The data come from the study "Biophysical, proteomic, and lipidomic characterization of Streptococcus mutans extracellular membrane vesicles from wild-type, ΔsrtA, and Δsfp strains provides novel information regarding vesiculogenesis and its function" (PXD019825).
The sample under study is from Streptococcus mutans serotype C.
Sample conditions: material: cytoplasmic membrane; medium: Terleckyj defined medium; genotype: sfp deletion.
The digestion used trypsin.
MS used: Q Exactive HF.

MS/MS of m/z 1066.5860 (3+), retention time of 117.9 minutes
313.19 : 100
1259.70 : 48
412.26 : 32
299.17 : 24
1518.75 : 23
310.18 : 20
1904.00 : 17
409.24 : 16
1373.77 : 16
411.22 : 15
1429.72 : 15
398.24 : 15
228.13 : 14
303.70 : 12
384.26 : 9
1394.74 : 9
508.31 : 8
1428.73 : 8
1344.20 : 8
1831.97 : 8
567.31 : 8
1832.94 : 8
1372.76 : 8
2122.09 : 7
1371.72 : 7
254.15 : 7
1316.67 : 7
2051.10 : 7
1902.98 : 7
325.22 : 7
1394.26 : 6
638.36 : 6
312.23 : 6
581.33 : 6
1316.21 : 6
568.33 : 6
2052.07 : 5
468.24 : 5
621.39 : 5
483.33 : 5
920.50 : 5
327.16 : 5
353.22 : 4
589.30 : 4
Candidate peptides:
- IAQVVGPVVDVAFATDDKLPEINNALVVYK (prob. 0.90)
Modified residues: none
Elemental formula: C147H237N35O44
Error: -0.7 ppm
Intensity explained: 62%
Backbone bonds with an ion: 12 of 29
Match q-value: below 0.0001
Protein match: ATP synthase subunit beta (atpD, P95789)
Residues: 6-35
Marked peaks: 310.18 (y2); 409.24 (y3); 508.31 (y4); 621.39 (y5); 920.50 (y8); 1259.70 (y11); 1372.76 (y12); 1831.97 (y16); 1902.98 (y17); 1344.20 (y25^2); 313.19 (b3); 412.26 (b4); 384.26 (a4); 228.13 (int. QV); 254.15 (int. VGP); 299.17 (int. AQV); 398.24 (int. AQVV); 411.22 (int. PVVD)